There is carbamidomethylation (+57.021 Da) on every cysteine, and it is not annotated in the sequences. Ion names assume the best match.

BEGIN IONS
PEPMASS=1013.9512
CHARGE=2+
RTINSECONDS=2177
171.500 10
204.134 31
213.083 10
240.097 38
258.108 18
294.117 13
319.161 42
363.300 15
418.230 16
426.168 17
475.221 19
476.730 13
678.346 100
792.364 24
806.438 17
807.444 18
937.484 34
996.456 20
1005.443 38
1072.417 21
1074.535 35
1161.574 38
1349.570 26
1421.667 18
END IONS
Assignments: 204.134 is y2 +GK; 319.161 is y3 +D; 418.230 is y4 +V; 678.346 is y6 +PY; 806.438 is y7 +K; 937.484 is y8 +M; 1074.535 is y9 +H; 1161.574 is y10 +S; 792.364 is y13++ +YCV; 258.108 is b2 +EQ; 1349.570 is b11; 240.097 is b2-H2O; 426.168 is b4-H2O; 1072.417 is b9-H2O; 1005.443 is precursor-NH3++; 475.221 is internal PYVD
Sequence: EQADYCVSHMKPYVDGK (confident)
Modifications: only the fixed ones; Error: -2.3 ppm; Bond coverage: 10 of 16; Protein: Spectrin alpha chain, non-erythrocytic 1 (SPTAN1, Q13813); Residues: 2436-2452; Observed mass: 2025.888 Da; Stretches of unproven order: E1-Q2, A3-D4, Y5-V7, P12-Y13, G16-K17

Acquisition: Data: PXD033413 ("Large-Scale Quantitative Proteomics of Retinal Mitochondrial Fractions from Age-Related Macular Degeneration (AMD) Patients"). The sample under study is from Homo sapiens. Sample conditions: material: retinal pigment epithelium, organelle-enriched fraction; clinical group: no AMD (Minnesota Grading System stage 1). enzyme=trypsin. MS used: Orbitrap Fusion Lumos.